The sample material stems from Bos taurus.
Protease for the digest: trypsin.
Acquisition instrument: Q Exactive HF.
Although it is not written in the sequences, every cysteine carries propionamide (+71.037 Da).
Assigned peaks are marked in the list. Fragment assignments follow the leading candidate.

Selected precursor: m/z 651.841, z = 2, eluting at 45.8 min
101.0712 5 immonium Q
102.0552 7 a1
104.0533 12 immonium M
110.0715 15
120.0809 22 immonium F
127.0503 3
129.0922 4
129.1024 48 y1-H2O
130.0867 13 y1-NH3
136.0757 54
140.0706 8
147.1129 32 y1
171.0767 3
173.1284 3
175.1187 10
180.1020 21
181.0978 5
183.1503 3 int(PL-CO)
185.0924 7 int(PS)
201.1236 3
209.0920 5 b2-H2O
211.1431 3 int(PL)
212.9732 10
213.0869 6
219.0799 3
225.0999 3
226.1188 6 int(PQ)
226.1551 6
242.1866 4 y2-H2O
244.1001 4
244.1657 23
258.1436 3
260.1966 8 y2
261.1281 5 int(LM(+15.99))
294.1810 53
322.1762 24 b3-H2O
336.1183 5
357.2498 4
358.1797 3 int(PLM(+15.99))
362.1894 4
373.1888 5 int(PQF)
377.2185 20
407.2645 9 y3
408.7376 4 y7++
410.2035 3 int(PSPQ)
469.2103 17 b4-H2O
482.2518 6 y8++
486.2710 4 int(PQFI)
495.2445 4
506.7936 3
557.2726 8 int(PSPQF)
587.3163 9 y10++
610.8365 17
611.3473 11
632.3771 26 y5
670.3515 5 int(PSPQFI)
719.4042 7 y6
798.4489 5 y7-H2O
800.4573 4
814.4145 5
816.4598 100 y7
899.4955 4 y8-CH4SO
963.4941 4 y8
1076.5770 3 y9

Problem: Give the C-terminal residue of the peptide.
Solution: Lysine, i.e. K.

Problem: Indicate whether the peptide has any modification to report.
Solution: Yes, record oxidation on M4.

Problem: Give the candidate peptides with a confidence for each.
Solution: EPLM(+15.99)PSPQFIK
Posterior probability: 99%
Other possibilities: none in contention

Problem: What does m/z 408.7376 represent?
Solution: mz=408.7376; ion=y7++; description=the last 7 residues (PSPQFIK), charge 2+